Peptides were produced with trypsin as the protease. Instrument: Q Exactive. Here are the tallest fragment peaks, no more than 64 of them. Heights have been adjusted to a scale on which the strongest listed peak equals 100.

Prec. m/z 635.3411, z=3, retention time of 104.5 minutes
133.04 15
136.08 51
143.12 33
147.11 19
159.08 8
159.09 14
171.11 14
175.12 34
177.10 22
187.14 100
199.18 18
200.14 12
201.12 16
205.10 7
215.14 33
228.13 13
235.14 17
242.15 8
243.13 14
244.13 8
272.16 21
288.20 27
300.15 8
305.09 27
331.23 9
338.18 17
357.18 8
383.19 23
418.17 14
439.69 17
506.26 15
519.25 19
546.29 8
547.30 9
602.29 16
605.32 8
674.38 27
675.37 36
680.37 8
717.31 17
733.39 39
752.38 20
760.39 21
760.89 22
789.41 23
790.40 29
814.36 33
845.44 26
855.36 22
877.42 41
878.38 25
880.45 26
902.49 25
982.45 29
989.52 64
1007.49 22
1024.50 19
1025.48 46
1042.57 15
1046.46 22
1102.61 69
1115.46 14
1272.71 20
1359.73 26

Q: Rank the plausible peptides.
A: TLGIC[Carbamidomethyl]SGLLSLDKEELR, probability 99%

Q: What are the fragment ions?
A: [(133.04, "imm(C(cam))"), (175.12, "y1"), (187.14, "a2"), (215.14, "b2"), (272.16, "b3"), (288.20, "y2"), (305.09, "int C[Carbamidomethyl]SG"), (418.17, "int GIC[Carbamidomethyl]S"), (546.29, "y4"), (674.38, "y5"), (680.37, "y12++"), (760.39, "y13++"), (760.89, "y13++ isotope"), (789.41, "y6"), (845.44, "y15++"), (902.49, "y7"), (989.52, "y8"), (1102.61, "y9"), (1272.71, "y11")]

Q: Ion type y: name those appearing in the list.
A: y1, y2, y4, y5, y6, y7, y8, y9, y11, y12, y13 and y15.

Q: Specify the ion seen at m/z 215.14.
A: It is b2 at m/z 215.14: the first 2 residues (TL), charge 1+.

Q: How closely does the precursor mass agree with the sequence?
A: m/z (calc) = 635.3434; error = -3.7 ppm.